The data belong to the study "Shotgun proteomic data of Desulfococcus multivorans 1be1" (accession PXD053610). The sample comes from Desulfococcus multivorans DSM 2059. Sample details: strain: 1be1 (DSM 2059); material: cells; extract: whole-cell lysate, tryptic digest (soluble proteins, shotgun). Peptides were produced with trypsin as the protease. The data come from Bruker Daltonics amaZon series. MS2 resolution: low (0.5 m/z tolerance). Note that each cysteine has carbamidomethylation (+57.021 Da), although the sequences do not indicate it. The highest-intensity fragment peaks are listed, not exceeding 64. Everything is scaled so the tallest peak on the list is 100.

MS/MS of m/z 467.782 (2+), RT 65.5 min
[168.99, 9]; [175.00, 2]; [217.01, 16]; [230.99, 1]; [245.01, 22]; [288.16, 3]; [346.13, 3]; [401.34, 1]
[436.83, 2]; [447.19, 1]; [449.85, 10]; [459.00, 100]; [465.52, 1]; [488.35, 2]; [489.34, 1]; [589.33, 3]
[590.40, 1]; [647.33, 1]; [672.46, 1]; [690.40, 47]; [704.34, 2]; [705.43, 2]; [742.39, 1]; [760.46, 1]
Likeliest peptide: IMTTSLIR, probability 99%
Mods: none; Formula: C40H75N11O12S; Theoretical neutral mass: 933.5317 Da; Matched intensity: 85%; From protein: Sulfite reductase, dissimilatory-type beta subunit (dsmv_2206, S7V9M2); Taxon: Desulfococcus multivorans; Residues the ladder does not order: I1-M2, S5-L6, I7-R8
Matched peaks: 217.01 (a2) | 245.01 (b2) | 288.16 (y2) | 346.13 (b3) | 447.19 (b4) | 459.00 (precursor-H2O^2) | 589.33 (y5) | 590.40 (y5 isotope) | 647.33 (b6) | 690.40 (y6) | 742.39 (b7-H2O)